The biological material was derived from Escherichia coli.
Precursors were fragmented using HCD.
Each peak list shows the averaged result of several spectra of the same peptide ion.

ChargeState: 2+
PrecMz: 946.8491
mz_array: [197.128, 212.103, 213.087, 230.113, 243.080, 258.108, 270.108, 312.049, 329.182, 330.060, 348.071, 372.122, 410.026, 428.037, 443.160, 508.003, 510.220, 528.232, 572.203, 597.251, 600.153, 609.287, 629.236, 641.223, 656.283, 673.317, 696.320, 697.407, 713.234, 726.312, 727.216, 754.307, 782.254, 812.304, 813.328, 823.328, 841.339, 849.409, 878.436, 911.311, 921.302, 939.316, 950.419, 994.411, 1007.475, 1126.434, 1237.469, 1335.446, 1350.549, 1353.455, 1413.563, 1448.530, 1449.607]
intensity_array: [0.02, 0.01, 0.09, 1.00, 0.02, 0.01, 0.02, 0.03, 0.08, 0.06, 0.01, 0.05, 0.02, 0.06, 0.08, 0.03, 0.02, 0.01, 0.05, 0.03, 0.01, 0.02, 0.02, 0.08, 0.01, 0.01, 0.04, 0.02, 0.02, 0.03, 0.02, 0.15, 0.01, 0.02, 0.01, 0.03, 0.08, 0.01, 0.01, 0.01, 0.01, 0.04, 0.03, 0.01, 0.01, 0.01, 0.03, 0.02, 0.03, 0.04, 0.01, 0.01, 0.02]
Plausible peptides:
* Q[Gln->pyro-Glu]MEAES[Phospho]ISSS[Phospho]EEIVPN - 50%
* Q[Gln->pyro-Glu]MEAES[Phospho]ISS[Phospho]SEEIVPN - 40%
The site of the modification is ambiguous.
Peak labels for the first candidate: 230.11 [y2] | 754.31 [b7-H3PO4] | 213.09 [y2-NH3] | 641.22 [b6-H3PO4] | 443.16 [b4] | 841.34 [b8-H3PO4] | 329.18 [y3] | 572.20 [b5] | 372.12 [b3] | 939.32 [b8] | 1353.46 [b12-H3PO4] | 243.08 [b2] | 197.13 [int. VP] | 911.31 [a8] | 921.30 [b8-H2O] | 212.10 [y2-H2O]